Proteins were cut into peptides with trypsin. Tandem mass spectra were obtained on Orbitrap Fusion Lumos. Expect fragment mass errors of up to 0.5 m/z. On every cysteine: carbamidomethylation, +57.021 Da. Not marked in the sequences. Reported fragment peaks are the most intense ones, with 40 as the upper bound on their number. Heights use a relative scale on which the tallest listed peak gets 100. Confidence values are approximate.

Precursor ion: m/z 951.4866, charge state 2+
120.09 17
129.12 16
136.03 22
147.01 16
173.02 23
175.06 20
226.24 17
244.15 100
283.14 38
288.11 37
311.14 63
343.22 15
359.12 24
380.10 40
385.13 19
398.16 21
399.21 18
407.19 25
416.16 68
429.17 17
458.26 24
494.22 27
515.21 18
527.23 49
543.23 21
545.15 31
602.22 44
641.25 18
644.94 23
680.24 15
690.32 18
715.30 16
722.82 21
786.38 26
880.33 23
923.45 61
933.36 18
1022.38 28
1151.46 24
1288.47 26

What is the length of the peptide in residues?
Residue count: 18.

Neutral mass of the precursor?
The neutral mass is 1900.959 Da, from (m/z − 1.00728) × 2.

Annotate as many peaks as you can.
416.16 [y(4)+], 923.45 [y(8)+], 602.22 [y(5)+], 288.11 [b(3)+], 1022.38 [y(9)+], 1288.47 [y(11)+], 786.38 [y(7)+], 458.26 [b(5)+], 359.12 [b(4)+], 1151.46 [y(10)+], 880.33 [b(9)+], 173.02 [b(2)+], 644.94 [y(11)++], 398.16 [y(4)-H2O+], 722.82 [y(13)++], 175.06 [y(1)+], 515.21 [b(6)+], 715.30 [y(6)+]

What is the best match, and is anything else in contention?
TADAVGVHEVHAIWPGSR
Reliability: confident
Could also be: nothing close

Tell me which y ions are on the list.
y1, y4, y5, y6, y7, y8, y9, y10, y11 and y13.

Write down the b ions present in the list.
b2, b3, b4, b5, b6 and b9.

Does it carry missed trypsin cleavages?
No missed sites.

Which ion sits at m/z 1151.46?
The annotation at m/z 1151.46 is y(10)+, which stands for the last 10 residues (EVHAIWPGSR), charge 1+.